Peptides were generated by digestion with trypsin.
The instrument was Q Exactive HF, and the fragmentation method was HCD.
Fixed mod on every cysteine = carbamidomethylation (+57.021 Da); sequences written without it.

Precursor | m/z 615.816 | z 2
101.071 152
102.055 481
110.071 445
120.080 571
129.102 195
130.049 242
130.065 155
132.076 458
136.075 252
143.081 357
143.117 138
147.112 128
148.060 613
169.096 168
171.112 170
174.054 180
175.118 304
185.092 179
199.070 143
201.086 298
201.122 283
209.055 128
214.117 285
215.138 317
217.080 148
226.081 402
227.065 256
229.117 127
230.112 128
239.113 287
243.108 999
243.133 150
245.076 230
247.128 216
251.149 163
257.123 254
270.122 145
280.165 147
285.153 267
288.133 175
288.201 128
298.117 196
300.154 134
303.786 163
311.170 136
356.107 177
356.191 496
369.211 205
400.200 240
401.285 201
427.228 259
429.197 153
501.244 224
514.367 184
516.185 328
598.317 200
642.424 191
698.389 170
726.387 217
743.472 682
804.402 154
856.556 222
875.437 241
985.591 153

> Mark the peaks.
101.07 -> Q immonium, 110.07 -> H immonium, 120.08 -> F immonium, 226.08 -> b2-NH3, 243.11 -> b2, 356.19 -> b3, 400.20 -> y3, 427.23 -> b4, 501.24 -> y4, 804.40 -> y7, 875.44 -> y8

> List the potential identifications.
{"NQIAGFVTHLM": "99%"}

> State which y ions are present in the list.
y3, y4, y7 and y8.

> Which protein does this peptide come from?
Small ribosomal subunit protein eS17 (LOC116303643, A0A6P8IRT2, Actinia tenebrosa), residues 48 to 58.

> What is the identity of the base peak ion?
You are looking at b2 at m/z 243.108, which corresponds to the first 2 residues (NQ), charge 1+.